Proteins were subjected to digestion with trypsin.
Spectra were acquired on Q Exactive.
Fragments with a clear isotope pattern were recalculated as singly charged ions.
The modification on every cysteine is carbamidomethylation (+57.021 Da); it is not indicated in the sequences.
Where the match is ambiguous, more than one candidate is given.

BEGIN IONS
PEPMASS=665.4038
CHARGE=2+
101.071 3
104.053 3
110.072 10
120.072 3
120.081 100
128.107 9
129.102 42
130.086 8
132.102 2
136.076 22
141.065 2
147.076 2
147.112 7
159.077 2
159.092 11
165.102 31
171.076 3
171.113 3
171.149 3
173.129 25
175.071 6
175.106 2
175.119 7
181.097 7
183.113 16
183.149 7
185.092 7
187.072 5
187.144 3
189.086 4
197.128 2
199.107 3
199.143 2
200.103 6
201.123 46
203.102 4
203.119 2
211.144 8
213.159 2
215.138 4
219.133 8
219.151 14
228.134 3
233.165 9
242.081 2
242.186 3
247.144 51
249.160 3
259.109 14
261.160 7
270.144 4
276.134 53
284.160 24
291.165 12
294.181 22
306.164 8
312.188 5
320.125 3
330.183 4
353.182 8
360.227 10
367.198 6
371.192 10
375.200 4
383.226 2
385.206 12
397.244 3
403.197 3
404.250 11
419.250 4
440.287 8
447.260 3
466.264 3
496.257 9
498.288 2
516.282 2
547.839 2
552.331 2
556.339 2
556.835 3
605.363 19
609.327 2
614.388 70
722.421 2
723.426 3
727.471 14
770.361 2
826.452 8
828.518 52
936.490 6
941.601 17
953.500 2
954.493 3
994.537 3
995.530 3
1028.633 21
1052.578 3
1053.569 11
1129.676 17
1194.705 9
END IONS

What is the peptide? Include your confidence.
VTTSITIPILGSK
Match confidence: 99%

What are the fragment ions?
614.388: y(6)
828.518: y(8)
201.123: b(2)
129.102: y(1)-H2O
173.129: a(2)
284.160: b(3)-H2O
1028.633: y(10)
941.601: y(9)
1129.676: y(11)
183.113: b(2)-H2O
727.471: y(7)
291.165: y(3)
404.250: y(4)
371.192: b(4)-H2O
130.086: y(1)-NH3
147.112: y(1)
556.835: y(11)-NH3(2+)
556.339: y(11)-H2O(2+)

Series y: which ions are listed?
y1, y3, y4, y6, y7, y8, y9, y10 and y11.